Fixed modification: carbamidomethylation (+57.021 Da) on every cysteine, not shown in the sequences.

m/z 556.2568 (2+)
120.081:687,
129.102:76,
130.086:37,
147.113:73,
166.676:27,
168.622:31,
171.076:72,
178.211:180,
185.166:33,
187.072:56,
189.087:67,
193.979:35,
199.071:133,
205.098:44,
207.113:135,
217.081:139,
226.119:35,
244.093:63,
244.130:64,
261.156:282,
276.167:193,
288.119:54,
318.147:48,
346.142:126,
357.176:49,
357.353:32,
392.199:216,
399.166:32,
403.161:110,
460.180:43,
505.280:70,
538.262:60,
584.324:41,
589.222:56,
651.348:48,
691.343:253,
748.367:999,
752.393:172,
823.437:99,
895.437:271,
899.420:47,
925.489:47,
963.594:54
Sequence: ESFGGELMNK (99%)
Elemental formula: C47H74N12O17S | Calculated mass: 1110.5016 Da | Precursor mass error: -2.3 ppm | Bond coverage: 7 of 9 | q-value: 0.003 | Observed mass: 1110.499 Da
Matched peaks:
| m/z | ion |
|---|---|
| 120.08 | imm F |
| 129.10 | y1-18 |
| 130.09 | y1-17 |
| 147.11 | y1 |
| 187.07 | internal GE |
| 189.09 | a2 |
| 199.07 | b2-18 |
| 205.10 | internal FG |
| 217.08 | b2 |
| 244.09 | internal GGE |
| 244.13 | y2-17 |
| 261.16 | y2 |
| 346.14 | b3-18 |
| 357.18 | internal GGEL |
| 392.20 | y3 |
| 403.16 | b4-18 |
| 460.18 | b5-18 |
| 505.28 | y4 |
| 589.22 | b6-18 |
| 691.34 | y6 |
| 748.37 | y7 |
| 895.44 | y8 |

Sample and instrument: The study covers Spodoptera frugiperda and Trichoplusia ni. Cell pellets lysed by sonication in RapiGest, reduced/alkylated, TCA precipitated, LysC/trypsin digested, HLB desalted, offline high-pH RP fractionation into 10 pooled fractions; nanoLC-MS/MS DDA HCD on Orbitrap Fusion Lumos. Experimental condition: strain: High Five; material: cells; extract: tryptic peptides, high pH reversed-phase prefractionated; method: MaxQuant Andromeda peak list, HCD FTMS. Proteolysis: trypsin. Multiply charged fragments may be listed at their singly charged m/z, since the data were charge-deconvoluted.